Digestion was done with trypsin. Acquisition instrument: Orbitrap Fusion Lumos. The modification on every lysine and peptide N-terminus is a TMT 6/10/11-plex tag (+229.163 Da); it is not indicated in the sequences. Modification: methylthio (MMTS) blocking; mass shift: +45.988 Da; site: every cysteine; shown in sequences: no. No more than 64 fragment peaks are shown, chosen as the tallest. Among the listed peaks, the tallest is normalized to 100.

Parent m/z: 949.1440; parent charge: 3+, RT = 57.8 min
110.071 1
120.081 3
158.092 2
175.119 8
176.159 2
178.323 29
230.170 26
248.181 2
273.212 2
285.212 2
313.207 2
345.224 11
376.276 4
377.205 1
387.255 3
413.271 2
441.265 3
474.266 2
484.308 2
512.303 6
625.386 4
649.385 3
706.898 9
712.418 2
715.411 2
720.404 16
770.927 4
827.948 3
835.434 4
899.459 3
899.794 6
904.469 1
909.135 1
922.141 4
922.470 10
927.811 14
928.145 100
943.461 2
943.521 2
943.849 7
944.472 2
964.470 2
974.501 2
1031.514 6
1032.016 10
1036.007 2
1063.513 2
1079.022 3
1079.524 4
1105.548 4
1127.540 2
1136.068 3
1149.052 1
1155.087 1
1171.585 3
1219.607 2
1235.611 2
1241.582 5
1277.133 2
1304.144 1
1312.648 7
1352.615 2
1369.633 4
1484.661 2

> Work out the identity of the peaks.
120.081 [imm(F)], 158.092 [y1-NH3], 175.119 [y1], 230.170 [intact tag], 345.224 [y3], 377.205 [b1], 441.265 [b2-CH4SO], 474.266 [y4], 512.303 [b3-CH4SO], 625.386 [b4-CH4SO], 712.418 [b5-CH4SO], 720.404 [y6], 835.434 [y7], 927.811 [precursor-CH4SO³⁺], 943.461 [precursor-NH3³⁺], 964.470 [y8], 1063.513 [b15²⁺], 1079.022 [y17²⁺], 1079.524 [y17²⁺ 13C], 1127.540 [y9], 1241.582 [y11], 1352.615 [y12-NH3], 1369.633 [y12], 1484.661 [y13]

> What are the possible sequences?
M[+15.9949]QAISNNKDQGGYEDFVEGLR
Match probability: 0.99
Close rivals: none found

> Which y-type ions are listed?
y1, y3, y4, y6, y7, y8, y9, y11, y12, y13 and y17.

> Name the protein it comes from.
Myosin light chain 1/3, skeletal muscle isoform (Myl1, P05977), residues 111 to 131.